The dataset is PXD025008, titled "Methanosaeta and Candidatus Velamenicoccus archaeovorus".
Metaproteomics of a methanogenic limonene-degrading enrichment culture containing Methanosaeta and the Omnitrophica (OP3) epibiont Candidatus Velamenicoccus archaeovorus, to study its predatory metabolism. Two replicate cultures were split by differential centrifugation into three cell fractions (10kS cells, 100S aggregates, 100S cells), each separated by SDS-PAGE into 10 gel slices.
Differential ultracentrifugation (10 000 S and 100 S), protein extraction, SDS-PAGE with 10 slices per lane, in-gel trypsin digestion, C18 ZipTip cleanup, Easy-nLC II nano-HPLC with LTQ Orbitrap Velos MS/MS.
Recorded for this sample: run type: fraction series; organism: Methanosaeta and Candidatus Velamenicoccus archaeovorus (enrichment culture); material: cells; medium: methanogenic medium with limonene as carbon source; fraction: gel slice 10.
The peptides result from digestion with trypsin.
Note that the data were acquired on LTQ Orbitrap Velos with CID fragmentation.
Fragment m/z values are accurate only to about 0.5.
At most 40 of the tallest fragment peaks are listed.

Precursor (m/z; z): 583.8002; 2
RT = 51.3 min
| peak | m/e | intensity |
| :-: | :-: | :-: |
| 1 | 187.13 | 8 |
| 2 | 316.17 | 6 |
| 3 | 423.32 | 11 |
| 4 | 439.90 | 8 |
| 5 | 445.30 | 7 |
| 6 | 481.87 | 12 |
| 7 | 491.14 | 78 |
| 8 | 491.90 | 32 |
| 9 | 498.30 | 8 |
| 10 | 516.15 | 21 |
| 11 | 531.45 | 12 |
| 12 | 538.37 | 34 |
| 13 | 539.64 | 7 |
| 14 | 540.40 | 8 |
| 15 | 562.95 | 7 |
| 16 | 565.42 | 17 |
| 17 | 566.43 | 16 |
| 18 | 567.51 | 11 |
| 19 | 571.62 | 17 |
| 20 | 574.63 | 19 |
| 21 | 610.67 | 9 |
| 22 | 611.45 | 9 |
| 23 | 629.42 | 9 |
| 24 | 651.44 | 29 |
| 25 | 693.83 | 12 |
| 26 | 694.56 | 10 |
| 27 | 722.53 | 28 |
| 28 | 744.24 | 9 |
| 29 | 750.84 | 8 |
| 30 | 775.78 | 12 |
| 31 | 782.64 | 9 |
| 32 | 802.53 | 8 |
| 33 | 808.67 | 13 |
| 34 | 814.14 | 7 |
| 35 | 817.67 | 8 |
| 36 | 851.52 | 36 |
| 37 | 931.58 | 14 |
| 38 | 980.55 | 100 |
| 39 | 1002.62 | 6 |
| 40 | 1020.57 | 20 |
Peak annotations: 423.32 is y3; 538.37 is y4; 651.44 is y5; 722.53 is y6; 851.52 is y7; 980.55 is y8; 491.14 is y8++; 540.40 is y9++; 187.13 is b2; 316.17 is b3; 445.30 is b4; 516.15 is b5; 629.42 is b6; 1020.57 is b9; 481.87 is y8-H2O++; 531.45 is y9-H2O++; 498.30 is b5-H2O; 611.45 is b6-H2O; 1002.62 is b9-H2O
Candidate: SVEEALDYIK 0.99
Molecular formula: C52H83N11O19
Calculated monoisotopic mass: 1165.5867 Da
Mass error: -0.7 ppm
Explained intensity: 64%
Bond coverage: 8 of 9
Measured neutral mass: 1165.586 Da
Residues whose order the peaks leave open: Y8-I9